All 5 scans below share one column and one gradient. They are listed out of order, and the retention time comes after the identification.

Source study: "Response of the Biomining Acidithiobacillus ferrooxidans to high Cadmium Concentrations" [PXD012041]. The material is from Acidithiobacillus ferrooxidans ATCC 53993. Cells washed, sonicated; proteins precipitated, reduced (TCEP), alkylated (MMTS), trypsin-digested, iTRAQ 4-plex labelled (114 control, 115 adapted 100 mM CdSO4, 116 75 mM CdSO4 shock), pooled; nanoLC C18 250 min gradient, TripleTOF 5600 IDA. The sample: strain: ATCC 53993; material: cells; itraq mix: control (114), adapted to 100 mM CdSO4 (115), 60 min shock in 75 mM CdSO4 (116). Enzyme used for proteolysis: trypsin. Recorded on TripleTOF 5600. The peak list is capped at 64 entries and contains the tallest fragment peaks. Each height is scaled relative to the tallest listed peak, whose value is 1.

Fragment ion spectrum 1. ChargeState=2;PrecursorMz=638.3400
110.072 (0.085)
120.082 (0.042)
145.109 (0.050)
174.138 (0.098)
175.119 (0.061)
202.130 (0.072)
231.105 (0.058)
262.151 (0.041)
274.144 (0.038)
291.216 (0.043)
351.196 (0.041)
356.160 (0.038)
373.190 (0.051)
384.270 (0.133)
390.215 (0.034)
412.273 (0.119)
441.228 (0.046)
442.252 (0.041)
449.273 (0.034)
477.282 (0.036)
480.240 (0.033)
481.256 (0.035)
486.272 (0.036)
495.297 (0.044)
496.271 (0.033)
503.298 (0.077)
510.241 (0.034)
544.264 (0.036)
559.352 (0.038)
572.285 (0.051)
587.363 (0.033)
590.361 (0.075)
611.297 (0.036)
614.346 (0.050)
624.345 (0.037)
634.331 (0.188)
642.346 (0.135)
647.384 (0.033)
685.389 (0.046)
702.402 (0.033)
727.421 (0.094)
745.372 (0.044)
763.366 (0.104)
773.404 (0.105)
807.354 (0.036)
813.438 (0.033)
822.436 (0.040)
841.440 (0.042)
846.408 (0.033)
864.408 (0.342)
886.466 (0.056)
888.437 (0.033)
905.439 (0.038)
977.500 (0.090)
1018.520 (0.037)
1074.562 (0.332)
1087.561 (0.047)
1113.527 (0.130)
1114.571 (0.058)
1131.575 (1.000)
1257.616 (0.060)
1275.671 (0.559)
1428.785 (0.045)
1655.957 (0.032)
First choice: (itraq4)-GPITEMLQSR
ID confidence: 99%
Fragment assignments: 145.109 = tag ion | 174.138 = a1 | 175.119 = y1 | 202.130 = b1 | 262.151 = y2 | 373.190 = y3-17 | 384.270 = a3 | 390.215 = y3 | 412.273 = b3 | 486.272 = y4-17 | 495.297 = b4-18 | 503.298 = y4 | 624.345 = b5-18 | 634.331 = y5 | 642.346 = b5 | 745.372 = y6-18 | 763.366 = y6 | 773.404 = b6 | 846.408 = y7-18 | 864.408 = y7 | 886.466 = b7 | 977.500 = y8 | 1074.562 = y9
Retention time: 84.9 min

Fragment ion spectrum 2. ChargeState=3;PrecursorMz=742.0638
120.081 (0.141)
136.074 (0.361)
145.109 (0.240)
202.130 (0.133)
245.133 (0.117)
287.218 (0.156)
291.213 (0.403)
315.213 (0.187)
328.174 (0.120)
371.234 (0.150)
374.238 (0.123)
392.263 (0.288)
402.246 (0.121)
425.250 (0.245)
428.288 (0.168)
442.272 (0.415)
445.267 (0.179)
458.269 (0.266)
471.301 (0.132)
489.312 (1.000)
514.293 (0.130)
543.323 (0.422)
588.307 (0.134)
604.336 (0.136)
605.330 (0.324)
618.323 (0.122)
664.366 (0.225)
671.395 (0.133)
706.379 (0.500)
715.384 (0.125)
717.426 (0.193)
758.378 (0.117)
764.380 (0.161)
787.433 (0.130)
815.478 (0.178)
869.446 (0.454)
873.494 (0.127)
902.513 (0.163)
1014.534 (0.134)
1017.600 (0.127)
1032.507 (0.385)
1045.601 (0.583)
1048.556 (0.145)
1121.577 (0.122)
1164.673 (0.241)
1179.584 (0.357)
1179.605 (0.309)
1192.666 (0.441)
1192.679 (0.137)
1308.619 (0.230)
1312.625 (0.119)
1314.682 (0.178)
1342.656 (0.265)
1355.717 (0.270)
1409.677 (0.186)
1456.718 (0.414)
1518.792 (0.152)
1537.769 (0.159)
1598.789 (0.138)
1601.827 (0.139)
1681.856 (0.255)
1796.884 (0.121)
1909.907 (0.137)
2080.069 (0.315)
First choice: (itraq4)-GLLDK(itraq4)TEFYYTYPIGR
ID confidence: 99%
Fragment assignments: 120.081 = immonium F | 136.074 = immonium Y | 145.109 = tag ion | 202.130 = b1 | 287.218 = a2 | 315.213 = b2 | 425.250 = y4-17 | 428.288 = b3 | 442.272 = y4 | 514.293 = b7-18^2+ | 543.323 = b4 | 588.307 = y5-17 | 605.330 = y5 | 706.379 = y6 | 869.446 = y7 | 1032.507 = y8 | 1045.601 = b7 | 1164.673 = a8 | 1179.584 = y9 | 1192.679 = b8 | 1308.619 = y10 | 1355.717 = b9 | 1409.677 = y11 | 1518.792 = b10 | 1601.827 = b11-18 | 1681.856 = y12 | 1796.884 = y13
Retention time: 120.0 min

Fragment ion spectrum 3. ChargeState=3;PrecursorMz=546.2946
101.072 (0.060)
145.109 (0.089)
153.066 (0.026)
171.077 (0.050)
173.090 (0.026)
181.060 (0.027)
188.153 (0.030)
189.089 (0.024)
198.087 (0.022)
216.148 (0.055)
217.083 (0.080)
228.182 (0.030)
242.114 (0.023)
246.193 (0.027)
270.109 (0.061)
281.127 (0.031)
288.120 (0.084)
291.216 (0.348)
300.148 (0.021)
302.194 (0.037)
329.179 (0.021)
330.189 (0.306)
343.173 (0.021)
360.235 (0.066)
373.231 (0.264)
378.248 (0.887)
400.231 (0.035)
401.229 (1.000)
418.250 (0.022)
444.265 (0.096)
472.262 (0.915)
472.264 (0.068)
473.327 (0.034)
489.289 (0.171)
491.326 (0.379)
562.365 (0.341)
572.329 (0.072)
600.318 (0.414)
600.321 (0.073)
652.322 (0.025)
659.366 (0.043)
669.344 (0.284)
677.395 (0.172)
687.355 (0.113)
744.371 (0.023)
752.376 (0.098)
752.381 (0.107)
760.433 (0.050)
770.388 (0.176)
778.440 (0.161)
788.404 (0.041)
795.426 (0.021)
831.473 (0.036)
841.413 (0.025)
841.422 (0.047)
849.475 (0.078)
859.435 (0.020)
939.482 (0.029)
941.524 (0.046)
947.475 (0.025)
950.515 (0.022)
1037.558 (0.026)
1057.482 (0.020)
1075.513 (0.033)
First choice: (itraq4)-ANAAQSTATDALSK(itraq4)
ID confidence: 99%
Fragment assignments: 101.072 = immonium Q | 145.109 = tag ion | 171.077 = int(ST-18) | 173.090 = int(TA) | 188.153 = a1 | 189.089 = int(ST) | 216.148 = b1 | 217.083 = int(TD) | 270.109 = int(ATD-18) | 288.120 = int(ATD) | 291.216 = y1 | 302.194 = a2 | 330.189 = b2 | 360.235 = y2-18 | 373.231 = a3 | 378.248 = y2 | 401.229 = b3 | 444.265 = a4 | 472.264 = b4 | 473.327 = y3-18 | 491.326 = y3 | 562.365 = y4 | 572.329 = a5 | 600.321 = b5 | 669.344 = b6-18 | 677.395 = y5 | 687.355 = b6 | 760.433 = y6-18 | 770.388 = b7-18 | 778.440 = y6 | 788.404 = b7 | 831.473 = y7-18 | 841.422 = b8-18 | 849.475 = y7 | 859.435 = b8 | 950.515 = y8 | 1037.558 = y9 | 1057.482 = b10-18 | 1075.513 = b10
Retention time: 48.4 min

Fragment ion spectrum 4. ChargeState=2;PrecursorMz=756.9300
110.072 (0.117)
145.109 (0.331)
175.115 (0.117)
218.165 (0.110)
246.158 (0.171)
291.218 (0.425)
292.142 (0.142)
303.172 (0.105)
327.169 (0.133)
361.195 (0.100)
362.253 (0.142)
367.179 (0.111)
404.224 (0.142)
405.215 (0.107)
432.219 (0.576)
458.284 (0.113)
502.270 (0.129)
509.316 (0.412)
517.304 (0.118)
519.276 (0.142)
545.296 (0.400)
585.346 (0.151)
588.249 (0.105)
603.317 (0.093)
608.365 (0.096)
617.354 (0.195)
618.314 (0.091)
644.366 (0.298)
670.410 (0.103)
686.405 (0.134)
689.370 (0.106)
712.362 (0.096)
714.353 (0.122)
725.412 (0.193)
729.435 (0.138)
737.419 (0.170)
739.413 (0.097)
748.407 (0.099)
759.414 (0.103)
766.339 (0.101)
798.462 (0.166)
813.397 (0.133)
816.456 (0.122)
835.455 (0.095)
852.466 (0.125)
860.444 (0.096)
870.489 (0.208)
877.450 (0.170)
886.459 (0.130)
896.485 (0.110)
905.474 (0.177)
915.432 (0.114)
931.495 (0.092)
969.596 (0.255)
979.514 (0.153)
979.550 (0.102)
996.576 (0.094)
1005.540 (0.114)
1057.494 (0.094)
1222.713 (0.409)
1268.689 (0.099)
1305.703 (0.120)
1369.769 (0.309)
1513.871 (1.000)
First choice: (itraq4)-TGEIVNFVFAK(itraq4)
ID confidence: 99%
Fragment assignments: 145.109 = tag ion | 218.165 = a1 | 246.158 = b1 | 291.218 = y1 | 303.172 = b2 | 362.253 = y2 | 404.224 = a3 | 432.219 = b3 | 509.316 = y3 | 517.304 = a4 | 545.296 = b4 | 644.366 = b5 | 748.407 = p-17^2+ | 852.466 = y6-17 | 905.474 = b7
Retention time: 118.6 min

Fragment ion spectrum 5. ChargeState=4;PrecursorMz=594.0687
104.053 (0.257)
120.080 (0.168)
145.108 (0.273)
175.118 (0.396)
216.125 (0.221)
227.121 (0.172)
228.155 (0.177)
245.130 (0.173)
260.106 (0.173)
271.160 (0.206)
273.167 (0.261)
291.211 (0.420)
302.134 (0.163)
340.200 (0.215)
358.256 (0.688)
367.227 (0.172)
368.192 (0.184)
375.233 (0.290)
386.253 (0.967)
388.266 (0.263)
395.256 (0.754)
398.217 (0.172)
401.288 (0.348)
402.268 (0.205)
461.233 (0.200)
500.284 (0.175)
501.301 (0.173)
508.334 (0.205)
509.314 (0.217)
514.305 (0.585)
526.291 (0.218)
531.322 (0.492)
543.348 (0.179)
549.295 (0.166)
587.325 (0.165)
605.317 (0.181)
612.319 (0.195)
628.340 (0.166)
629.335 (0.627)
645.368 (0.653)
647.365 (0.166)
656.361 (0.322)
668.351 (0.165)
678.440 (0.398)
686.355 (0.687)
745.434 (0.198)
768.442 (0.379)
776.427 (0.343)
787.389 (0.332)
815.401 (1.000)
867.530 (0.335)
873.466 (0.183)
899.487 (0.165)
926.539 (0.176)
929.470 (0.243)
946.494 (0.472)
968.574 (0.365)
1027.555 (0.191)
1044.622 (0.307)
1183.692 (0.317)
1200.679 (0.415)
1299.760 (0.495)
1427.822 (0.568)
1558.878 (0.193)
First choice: (itraq4)-AGLQDGEMQVSQTVIRDIIR
ID confidence: 99%
Fragment assignments: 104.053 = immonium M | 145.108 = tag ion | 175.118 = y1 | 260.106 = int(MQ) | 273.167 = b2 | 358.256 = a3 | 386.253 = b3 | 401.288 = y3 | 514.305 = b4 | 612.319 = b5-17 | 629.335 = b5 | 668.351 = b6-18 | 686.355 = b6 | 815.401 = b7 | 867.530 = y7-17 | 929.470 = b16^2+ | 968.574 = y8-17 | 1183.692 = y10-17 | 1299.760 = y11 | 1427.822 = y12 | 1558.878 = y13
Retention time: 134.2 min